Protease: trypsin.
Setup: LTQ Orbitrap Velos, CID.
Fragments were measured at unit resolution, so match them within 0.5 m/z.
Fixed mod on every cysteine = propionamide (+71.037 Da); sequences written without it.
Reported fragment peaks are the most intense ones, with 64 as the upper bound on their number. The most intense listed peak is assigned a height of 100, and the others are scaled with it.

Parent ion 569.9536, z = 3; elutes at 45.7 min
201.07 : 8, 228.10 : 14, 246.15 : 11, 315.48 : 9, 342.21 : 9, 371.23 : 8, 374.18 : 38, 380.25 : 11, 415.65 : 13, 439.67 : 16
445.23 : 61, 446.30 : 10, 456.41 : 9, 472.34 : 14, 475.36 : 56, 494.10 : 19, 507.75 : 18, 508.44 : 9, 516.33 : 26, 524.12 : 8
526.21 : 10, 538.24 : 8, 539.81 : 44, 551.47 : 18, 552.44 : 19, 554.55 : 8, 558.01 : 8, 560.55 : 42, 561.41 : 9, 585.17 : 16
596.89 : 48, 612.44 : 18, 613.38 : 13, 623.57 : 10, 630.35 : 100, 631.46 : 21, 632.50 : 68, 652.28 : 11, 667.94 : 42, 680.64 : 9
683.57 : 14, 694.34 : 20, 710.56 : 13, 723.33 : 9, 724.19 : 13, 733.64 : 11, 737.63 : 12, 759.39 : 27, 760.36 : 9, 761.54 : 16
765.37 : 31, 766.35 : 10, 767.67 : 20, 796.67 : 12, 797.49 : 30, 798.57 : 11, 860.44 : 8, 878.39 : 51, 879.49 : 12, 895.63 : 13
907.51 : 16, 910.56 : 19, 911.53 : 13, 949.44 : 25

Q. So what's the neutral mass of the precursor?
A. (m/z − 1.00728) × 3 = 1706.839 Da.

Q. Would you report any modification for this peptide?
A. No modification to report.

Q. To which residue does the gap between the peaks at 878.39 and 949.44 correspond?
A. The gap equals 71.05 and corresponds to alanine (A), which has a residue mass of 71.04.

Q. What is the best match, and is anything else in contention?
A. {"YAMQSLALAEGGAAQAR": "99%"}

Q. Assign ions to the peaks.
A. [(228.10, "y2-H2O"), (246.15, "y2"), (374.18, "y3"), (380.25, "y8^2+"), (415.65, "y9^2+"), (439.67, "b8^2+"), (445.23, "y4"), (446.30, "y4 13C"), (472.34, "y10^2+"), (475.36, "b9^2+"), (507.75, "y11^2+"), (516.33, "y5"), (539.81, "b10^2+"), (596.89, "b12^2+"), (630.35, "y7"), (631.46, "y7 13C"), (632.50, "b13^2+"), (667.94, "b14^2+"), (694.34, "b6"), (737.63, "y15^2+"), (759.39, "y8"), (760.36, "y8 13C"), (765.37, "b7"), (766.35, "b7 13C"), (860.44, "b8-H2O"), (878.39, "b8"), (879.49, "b8 13C"), (949.44, "b9")]

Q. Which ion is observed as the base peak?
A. Identity of m/z 630.35: y7 - the last 7 residues (GGAAQAR), charge 1+.